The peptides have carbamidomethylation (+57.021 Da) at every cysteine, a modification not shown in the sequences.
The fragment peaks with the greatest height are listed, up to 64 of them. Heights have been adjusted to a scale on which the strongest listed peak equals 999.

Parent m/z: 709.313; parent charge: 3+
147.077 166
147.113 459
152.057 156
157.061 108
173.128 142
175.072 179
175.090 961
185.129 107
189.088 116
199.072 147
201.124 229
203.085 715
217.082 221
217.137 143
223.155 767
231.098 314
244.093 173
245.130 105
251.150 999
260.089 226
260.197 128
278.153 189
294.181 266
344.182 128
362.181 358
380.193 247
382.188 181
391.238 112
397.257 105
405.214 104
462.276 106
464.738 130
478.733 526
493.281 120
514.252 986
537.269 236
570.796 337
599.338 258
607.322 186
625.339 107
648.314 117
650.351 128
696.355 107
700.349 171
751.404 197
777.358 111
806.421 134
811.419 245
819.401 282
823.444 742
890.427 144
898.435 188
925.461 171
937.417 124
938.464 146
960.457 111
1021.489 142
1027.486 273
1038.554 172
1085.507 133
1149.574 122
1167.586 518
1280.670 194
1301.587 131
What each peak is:
y1	147.113
a2	175.090
b2	203.085
int. SGD	260.089
y2	260.197
y3	397.257
y5	625.339
y7-17	806.421
y7	823.444
y8	938.464
y9	1085.507
y11	1301.587
Peptide call: AMLSGDYSSEM[+15.9949]DPTNNHIK
Chance of being right: 0.99
Mods: oxidation on M11 | Elemental formula: C87H136N24O34S2 | Protein: Ubiquitin carboxyl-terminal hydrolase (usp-5, A0A8D9I6U5) | Position in protein: 377-395 | Order not fixed by the main ion series: A1-M2, L3-S8, S9-E10, P13-T14

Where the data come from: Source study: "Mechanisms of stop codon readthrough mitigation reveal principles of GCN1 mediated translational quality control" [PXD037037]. The study covers Caenorhabditis elegans and Homo sapiens. Proteins were subjected to digestion with trypsin. Tandem mass spectra were obtained on Q Exactive HF by means of HCD fragmentation.